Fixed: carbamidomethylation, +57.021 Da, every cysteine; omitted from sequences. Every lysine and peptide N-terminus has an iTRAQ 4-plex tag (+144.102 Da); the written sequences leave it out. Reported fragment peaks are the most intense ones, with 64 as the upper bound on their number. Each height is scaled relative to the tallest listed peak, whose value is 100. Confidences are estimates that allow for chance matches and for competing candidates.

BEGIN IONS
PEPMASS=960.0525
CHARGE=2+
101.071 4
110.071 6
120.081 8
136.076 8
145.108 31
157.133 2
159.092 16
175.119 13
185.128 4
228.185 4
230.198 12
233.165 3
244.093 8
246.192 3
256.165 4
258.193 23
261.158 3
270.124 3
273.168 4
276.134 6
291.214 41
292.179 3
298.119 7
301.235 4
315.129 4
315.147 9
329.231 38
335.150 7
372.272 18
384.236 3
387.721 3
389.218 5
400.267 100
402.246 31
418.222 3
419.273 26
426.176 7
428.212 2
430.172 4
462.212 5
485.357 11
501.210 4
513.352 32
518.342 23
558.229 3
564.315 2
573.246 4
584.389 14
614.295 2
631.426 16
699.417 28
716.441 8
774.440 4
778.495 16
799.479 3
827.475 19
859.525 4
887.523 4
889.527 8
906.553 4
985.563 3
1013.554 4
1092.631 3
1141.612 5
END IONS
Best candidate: LAALADQWQFLVQK
Est. probability: 99%
Elemental formula: C85[13C]6H143N21[15N]2O22
Intensity explained: 86%
Backbone bonds with an ion: 13 of 13
Taxon: Mus musculus
Order not shown by the fragments: none
Peak labels: 400.267 b3; 291.214 y1; 329.231 b2; 513.352 b4; 402.246 y2-NH3; 145.108 whole tag; 699.417 b6; 419.273 y2; 518.342 y3; 258.193 b1; 827.475 b7; 372.272 a3; 631.426 y4; 778.495 y5; 159.092 W immonium; 584.389 b5; 230.198 a1; 485.357 a4; 315.147 internal QW; 120.081 F immonium; 889.527 y6-NH3; 244.093 internal DQ; 276.134 internal QF; 462.212 internal WQF; 389.218 internal QFL; 1141.612 b9; 906.553 y6; 501.210 internal ADQW; 301.235 a2; 430.172 internal DQW; 315.129 internal ADQ; 101.071 Q immonium; 256.165 internal AAL; 1013.554 b8; 185.128 internal AL; 261.158 internal FL; 985.563 a8; 799.479 a7; 558.229 internal DQWQ; 1092.631 y7; 233.165 internal FL-CO; 428.212 internal LADQ; 157.133 internal AL-CO

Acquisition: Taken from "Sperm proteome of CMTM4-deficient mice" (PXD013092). Source organism: Mus musculus. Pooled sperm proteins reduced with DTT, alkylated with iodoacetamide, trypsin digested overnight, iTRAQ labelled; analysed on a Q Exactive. The protein sample was treated with trypsin for digestion. The measurements were made on Q Exactive.